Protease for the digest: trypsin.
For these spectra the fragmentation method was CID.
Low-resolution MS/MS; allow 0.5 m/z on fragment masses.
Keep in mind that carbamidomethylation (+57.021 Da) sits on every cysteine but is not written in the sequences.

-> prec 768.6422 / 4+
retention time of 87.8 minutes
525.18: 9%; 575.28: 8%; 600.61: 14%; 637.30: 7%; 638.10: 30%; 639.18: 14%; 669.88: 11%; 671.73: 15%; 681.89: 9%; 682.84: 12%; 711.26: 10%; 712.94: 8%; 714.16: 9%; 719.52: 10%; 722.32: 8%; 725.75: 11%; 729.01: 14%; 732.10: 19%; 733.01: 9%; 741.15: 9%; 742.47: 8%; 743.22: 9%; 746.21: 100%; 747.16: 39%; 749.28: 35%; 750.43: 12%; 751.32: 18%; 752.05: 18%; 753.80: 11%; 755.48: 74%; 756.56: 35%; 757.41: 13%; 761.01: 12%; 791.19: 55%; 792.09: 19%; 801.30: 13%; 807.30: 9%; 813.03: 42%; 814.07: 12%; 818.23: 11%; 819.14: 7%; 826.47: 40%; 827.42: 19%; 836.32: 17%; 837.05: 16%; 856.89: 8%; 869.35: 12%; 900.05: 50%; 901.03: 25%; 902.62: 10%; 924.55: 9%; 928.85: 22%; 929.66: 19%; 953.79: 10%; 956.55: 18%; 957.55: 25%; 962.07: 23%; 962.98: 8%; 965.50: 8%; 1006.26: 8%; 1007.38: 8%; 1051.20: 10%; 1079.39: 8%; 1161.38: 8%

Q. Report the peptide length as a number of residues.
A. Number of residues: 27.

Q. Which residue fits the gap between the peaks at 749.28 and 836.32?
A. The separation is 87.04, consistent with serine (S) at residue mass 87.03.

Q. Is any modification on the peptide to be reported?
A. Yes. To report: oxidation on M13.

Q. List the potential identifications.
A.
1. TSVYNALSPQVLM[Oxidation]AAFNVPEDIVHHFR [firm, 99%]

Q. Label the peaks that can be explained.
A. 746.21 -> y19+++ or b14++, 755.48 -> y12++, 791.19 -> y13++, 900.05 -> y15++, 813.03 -> y21+++, 826.47 -> y14++, 749.28 -> b7, 638.10 -> y16+++, 962.07 -> b18++ or y25+++, 956.55 -> y16++, 836.32 -> b8, 750.43 -> b7 isotope, 1006.26 -> y17++, 637.30 -> b12++